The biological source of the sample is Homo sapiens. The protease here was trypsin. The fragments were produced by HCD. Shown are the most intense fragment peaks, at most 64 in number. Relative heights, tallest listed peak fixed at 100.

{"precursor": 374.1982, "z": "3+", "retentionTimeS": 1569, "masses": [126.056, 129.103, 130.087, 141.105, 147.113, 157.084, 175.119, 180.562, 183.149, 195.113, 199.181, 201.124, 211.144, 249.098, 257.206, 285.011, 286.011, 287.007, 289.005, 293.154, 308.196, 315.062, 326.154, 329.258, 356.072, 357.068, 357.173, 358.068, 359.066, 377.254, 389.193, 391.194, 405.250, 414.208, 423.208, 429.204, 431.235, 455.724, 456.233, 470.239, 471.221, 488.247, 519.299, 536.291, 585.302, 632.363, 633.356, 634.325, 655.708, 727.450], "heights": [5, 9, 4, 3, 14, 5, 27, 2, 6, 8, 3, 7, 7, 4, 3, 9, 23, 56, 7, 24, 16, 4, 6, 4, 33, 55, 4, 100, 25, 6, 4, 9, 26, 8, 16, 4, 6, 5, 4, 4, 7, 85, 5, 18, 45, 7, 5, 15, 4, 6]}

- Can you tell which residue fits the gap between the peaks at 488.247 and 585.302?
  Gap: 97.055 | Match: proline (P) | Residue mass: 97.053

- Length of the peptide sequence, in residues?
  The peptide has 10 residues.

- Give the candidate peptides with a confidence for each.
  LPPPMPPSER (0.99)

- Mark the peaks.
  y1 175.12 | y3 391.19 | y4 488.25 | y5 585.30 | y5^2 293.15 | y8^2 455.72 | b2 211.14 | b3 308.20 | b4 405.25 | b5 536.29 | y4-H2O 470.24 | y4-NH3 471.22 | a2 183.15 | a4 377.25 | int(PPM) 326.15 | int(PPPM) 423.21

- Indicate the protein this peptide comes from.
  Calcium homeostasis endoplasmic reticulum protein (CHERP, Q8IWX8), residues 676 to 685.

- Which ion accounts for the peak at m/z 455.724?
  Ion y8^2 is the peak at m/z 455.724: the last 8 residues (PPMPPSER), charge 2+.

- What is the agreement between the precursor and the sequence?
  The m/z calculates to 374.1988, so the error is -1.7 ppm.